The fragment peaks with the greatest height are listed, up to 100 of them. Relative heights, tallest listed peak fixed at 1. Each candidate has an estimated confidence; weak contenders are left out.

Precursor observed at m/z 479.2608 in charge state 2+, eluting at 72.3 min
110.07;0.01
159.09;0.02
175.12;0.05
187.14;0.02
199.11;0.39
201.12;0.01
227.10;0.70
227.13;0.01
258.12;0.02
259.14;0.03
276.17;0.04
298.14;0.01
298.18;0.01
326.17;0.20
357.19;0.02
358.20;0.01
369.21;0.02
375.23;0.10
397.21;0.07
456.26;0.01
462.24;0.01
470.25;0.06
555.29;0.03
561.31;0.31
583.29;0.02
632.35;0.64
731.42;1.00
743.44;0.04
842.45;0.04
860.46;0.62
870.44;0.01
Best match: PELGVWTR (60%); or EPLGVWTR (15%)
The peaks leave doubt about the order of one residue pair.
Neutral mass: 956.507 Da
Explained peaks for the first candidate: imm W = 159.09, y1 = 175.12, a2 = 199.11, b2 = 227.10, y2-17 = 259.14, y2 = 276.17, a4 = 369.21, b4 = 397.21, LGVW internal = 456.26, y3 = 462.24, parent-18^2 = 470.25, y4 = 561.31, y6 = 731.42, y7-18 = 842.45, y7 = 860.46

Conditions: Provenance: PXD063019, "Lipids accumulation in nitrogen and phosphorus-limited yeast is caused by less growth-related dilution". Species in the dataset: Yarrowia lipolytica and Rhodotorula toruloides. The sample: strain: IFO0880; material: cells; method: label-free data-dependent acquisition, Orbitrap Fusion Lumos. The peptides result from digestion with trypsin. Fragmented using HCD.